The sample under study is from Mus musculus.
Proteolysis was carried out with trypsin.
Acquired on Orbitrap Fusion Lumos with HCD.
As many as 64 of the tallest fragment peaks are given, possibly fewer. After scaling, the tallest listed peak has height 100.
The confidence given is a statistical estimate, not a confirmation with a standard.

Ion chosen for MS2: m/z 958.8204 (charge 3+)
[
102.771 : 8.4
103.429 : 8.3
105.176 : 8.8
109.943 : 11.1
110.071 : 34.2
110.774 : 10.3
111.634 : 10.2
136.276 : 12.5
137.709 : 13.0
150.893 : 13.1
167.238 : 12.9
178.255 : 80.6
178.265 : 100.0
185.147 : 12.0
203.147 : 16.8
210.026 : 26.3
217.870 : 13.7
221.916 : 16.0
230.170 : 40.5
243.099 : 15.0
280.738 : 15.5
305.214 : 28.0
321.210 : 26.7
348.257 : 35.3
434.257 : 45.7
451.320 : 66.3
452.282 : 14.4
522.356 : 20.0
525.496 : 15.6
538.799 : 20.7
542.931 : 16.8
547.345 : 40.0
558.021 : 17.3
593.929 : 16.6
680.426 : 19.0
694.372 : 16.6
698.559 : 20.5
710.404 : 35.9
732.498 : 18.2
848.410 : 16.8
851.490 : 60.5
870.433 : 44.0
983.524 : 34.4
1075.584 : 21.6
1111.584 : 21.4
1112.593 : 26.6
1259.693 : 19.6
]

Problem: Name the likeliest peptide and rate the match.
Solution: (tmtpro)-EIYC(cam)IQTNDNMLSHGNTQK(tmtpro)
Confidence: very high, 99%

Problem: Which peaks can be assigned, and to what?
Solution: 451.320 = y1 | 851.490 = y5 | 434.257 = b1 | 870.433 = b4 | 547.345 = b2 | 710.404 = b3 | 983.524 = b5 | 110.071 = imm. H | 305.214 = cleaved tag | 1112.593 = b6 M+1 | 1075.584 = y7 | 1111.584 = b6 | 680.426 = y3